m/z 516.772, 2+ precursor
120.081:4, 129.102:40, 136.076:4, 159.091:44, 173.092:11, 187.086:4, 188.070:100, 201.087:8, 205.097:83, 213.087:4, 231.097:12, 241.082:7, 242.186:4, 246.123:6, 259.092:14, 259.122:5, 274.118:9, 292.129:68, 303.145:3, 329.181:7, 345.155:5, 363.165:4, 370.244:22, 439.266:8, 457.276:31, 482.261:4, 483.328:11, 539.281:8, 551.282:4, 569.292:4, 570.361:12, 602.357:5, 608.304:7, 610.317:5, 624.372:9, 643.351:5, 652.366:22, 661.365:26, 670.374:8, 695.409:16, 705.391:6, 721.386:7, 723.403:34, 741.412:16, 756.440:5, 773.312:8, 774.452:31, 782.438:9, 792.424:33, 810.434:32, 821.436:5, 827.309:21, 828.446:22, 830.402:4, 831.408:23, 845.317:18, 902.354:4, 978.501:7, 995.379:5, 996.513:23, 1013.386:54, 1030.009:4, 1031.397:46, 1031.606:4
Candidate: EEIKGLASW
Posterior probability: 0.99
Could also be: none in contention
Modified residues: none
Formula: C47H73N11O15
Matched intensity: 46%
Backbone bonds with an ion: 5 of 8
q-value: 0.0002
From protein: Sulfhydryl oxidase 2 (QSOX2, Q6ZRP7)
Location: 541-549
Species: Homo sapiens
Observed mass: 1031.529 Da
Peak identities:
159.09,Imm-W
187.09,y1-H2O+
205.10,y1+
231.10,a2+
241.08,b2-H2O+
242.19,int. IK
259.09,b2+
274.12,y2-H2O+
292.13,y2+
329.18,int. GLAS
345.16,y3-H2O+
363.17,y3+
370.24,int. KGLA
482.26,b4-H2O+
539.28,b5-H2O+
643.35,y6-H2O+
652.37,b6-H2O+
661.37,y6+
670.37,b6+
723.40,b7-H2O+
741.41,b7+
756.44,y7-H2O+
774.45,y7+
810.43,b8-H2O+
828.45,b8+

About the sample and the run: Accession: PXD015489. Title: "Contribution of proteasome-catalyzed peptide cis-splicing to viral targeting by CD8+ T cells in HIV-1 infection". The sample derives from Homo sapiens. Sample conditions: strain: C8166; material: T cell line cells; treatment: uninfected; extract: HLA class I-bound peptides (W6/32 immunoprecipitation). No protease was used to prepare these peptides. The instrument was Orbitrap Fusion Lumos.